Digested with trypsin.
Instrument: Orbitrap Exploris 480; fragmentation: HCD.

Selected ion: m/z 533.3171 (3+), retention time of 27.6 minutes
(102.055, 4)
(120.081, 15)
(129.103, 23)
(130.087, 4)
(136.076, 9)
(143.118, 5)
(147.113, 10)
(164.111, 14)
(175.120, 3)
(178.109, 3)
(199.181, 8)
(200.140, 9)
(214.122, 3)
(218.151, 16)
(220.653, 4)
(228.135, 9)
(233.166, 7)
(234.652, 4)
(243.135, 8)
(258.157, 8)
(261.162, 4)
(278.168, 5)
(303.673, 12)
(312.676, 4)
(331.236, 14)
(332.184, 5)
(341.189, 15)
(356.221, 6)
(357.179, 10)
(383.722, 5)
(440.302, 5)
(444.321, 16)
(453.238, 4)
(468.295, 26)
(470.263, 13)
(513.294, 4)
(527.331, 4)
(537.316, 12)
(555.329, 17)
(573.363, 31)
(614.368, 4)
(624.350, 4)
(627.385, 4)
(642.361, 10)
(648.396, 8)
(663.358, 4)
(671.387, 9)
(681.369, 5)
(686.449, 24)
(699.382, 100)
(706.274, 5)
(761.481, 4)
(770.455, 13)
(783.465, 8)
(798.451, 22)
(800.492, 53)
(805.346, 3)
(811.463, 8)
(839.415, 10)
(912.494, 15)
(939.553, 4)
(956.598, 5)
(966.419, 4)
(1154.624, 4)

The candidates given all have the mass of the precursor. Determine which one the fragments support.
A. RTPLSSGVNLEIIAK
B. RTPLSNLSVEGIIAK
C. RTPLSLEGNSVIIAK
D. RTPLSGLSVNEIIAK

Candidate A: RTPLSSGVNLEIIAK.

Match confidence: 99%
Marked peaks: imm E (102.055), y1-H2O (129.103), y1-NH3 (130.087), y1 (147.113), b3^2+ (178.109), y2-H2O (200.140), int VN (214.122), y2 (218.151), int NL (228.135), b4^2+ (234.652), int LE (243.135), b2 (258.157), b5^2+ (278.168), b6-H2O^2+ (312.676), y3 (331.236), b7-H2O^2+ (341.189), int LEI (356.221), int NLE (357.179), a4 (440.302), y4 (444.321), b4 (468.295), int NLEI (470.263), b10^2+ (513.294), a5 (527.331), b5-H2O (537.316), b5 (555.329), y5 (573.363), a6 (614.368), b6-H2O (624.350), b6 (642.361), a7 (671.387), b7-H2O (681.369), y6 (686.449), b7 (699.382), a8 (770.455), y7-NH3 (783.465), b8 (798.451), y7 (800.492), b9 (912.494), y9-NH3 (939.553), b11 (1154.624)